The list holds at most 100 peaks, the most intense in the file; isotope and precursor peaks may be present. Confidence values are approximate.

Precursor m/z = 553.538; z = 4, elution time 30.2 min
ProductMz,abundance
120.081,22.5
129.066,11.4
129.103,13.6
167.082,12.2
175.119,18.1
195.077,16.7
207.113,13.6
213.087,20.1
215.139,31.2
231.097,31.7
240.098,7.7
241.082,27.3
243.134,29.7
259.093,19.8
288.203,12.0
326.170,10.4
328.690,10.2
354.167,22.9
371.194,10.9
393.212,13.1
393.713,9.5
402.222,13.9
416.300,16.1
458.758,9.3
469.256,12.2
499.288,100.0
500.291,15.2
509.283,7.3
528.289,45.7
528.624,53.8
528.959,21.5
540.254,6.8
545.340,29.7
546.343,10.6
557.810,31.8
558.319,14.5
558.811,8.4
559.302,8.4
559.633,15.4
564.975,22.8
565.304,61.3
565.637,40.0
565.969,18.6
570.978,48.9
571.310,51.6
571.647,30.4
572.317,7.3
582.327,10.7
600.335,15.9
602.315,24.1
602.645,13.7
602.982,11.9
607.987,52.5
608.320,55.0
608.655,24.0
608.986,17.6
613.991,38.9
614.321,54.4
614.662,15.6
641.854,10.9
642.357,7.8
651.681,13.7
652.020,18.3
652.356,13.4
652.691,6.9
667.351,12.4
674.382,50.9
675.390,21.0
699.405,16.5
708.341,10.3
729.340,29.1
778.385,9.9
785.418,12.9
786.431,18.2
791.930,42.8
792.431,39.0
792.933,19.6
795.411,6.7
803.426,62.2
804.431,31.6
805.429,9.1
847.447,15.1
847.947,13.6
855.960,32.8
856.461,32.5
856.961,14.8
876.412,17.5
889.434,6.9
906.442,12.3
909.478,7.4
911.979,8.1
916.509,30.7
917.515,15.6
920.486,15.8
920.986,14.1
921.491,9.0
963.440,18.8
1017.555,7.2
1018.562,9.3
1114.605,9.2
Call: EELEQGSRPAPTLEEEKIR
Est. probability: 99%
Other contenders: none
Mods: none; Chemical formula: C93H155N27O35; Backbone bonds with an ion: 14 of 18; Precursor neutral mass: 2210.123 Da
Annotated peaks: 175.119 = y1; 288.203 = y2; 416.300 = y3; 545.340 = y4; 674.382 = y5; 803.426 = y6; 916.509 = y7; 458.758 = y7(2+); 1017.555 = y8; 509.283 = y8(2+); 1114.605 = y9; 557.810 = y9(2+); 641.854 = y11(2+); 791.930 = y14(2+); 528.289 = y14(3+); 855.960 = y15(2+); 570.978 = y15(3+); 920.486 = y16(2+); 613.991 = y16(3+); 651.681 = y17(3+); 259.093 = b2; 328.690 = y5-H2O(2+); 785.418 = y6-H2O; 393.212 = y6-H2O(2+); 847.447 = y15-NH3(2+); 241.082 = b2-H2O; 354.167 = b3-H2O; 540.254 = b10-H2O(2+); 231.097 = a2; 215.139 = TL internal; 243.134 = EL internal; 371.194 = LEQ internal; 393.713 = y6-H2O(2+)+i; 528.624 = y14(3+)+i; 528.959 = y14(3+)+2i; 546.343 = y4+i; 571.310 = y15(3+)+i; 571.647 = y15(3+)+2i; 614.321 = y16(3+)+i; 642.357 = y11(2+)+i; 652.020 = y17(3+)+i; 652.356 = y17(3+)+2i; 652.691 = y17(3+)+3i; 675.390 = y5+i; 792.431 = y14(2+)+i; 792.933 = y14(2+)+2i; 804.431 = y6+i; 805.429 = y6+2i; 847.947 = y15-NH3(2+)+i; 856.461 = y15(2+)+i; 856.961 = y15(2+)+2i; 917.515 = y7+i; 920.986 = y16(2+)+i; 921.491 = y16(2+)+2i

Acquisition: The sample under study is from Homo sapiens. The proteins had been digested by trypsin. The technique used to fragment the peptides was HCD.